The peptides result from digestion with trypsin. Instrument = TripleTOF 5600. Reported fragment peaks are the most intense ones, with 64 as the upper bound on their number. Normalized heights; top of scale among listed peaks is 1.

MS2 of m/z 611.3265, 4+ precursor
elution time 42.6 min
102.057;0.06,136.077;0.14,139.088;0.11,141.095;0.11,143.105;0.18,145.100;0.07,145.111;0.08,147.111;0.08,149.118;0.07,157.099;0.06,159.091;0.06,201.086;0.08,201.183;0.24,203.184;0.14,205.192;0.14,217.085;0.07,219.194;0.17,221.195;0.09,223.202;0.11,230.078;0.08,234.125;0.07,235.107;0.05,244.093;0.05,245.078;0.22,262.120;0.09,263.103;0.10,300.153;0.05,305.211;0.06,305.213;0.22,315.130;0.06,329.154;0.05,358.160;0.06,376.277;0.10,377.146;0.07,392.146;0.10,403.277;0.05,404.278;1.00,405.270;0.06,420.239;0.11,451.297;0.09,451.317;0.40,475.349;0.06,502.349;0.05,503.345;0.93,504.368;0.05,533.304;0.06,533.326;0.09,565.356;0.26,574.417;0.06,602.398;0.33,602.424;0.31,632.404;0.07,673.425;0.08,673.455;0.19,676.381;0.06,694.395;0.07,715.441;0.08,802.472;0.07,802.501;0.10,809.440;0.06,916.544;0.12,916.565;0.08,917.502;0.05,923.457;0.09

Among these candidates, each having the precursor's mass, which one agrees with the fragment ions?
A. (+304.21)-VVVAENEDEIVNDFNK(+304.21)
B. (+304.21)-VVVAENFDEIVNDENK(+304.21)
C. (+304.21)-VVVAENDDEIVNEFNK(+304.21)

The answer is B. A count of matched b and y ions gives 8 for A, 11 for B and 8 for C.

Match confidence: very high, 99%
Interpreted peaks:
| m/z | ion |
|---|---|
| 201.086 | AE internal |
| 230.078 | ND internal |
| 234.125 | NF-28 internal |
| 235.107 | FD-28 internal |
| 244.093 | EN internal |
| 245.078 | DE internal |
| 262.120 | NF internal |
| 263.103 | FD internal |
| 300.153 | VAE internal |
| 305.213 | cleaved tag |
| 315.130 | AEN internal |
| 358.160 | DEI internal |
| 377.146 | NFD internal |
| 392.146 | FDE internal |
| 404.278 | b_1 |
| 451.317 | y_1 |
| 475.349 | a_2 |
| 503.345 | b_2 |
| 565.356 | y_2 |
| 574.417 | a_3 |
| 602.424 | b_3 |
| 673.455 | b_4 |
| 676.381 | y_3-18 |
| 694.395 | y_3 |
| 802.501 | b_5 |
| 809.440 | y_4 |
| 916.544 | b_6 |
| 923.457 | y_5 |